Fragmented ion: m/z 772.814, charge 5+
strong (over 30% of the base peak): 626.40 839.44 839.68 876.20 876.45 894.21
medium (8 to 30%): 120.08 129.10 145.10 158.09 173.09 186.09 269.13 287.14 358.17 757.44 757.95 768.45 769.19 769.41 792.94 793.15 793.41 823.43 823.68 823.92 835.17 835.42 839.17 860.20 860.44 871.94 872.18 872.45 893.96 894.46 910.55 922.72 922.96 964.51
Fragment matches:
y5: 626.40
p-NH3^5: 769.41
y8: 910.55
y1-NH3: 158.09
p-H2O^5: 769.19
Interpretation: EVAKITDGGGGGRPDMAQAGGKDPGKVSEALGQVPQIIR
How sure: possible
Neutral mass: 3859.034 Da

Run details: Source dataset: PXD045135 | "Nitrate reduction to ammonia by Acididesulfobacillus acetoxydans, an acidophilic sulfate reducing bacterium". Taxon: Acididesulfobacillus acetoxydans. Experimental condition: strain: DSM 29876; material: cells; medium: anoxic basal medium with glycerol and yeast extract; time: mid-exponential phase; treatment: sulfate as electron acceptor (20 mM sulfate). Proteins were digested with trypsin. The fragmentation method was HCD, and the measurements were made on Orbitrap Exploris 480.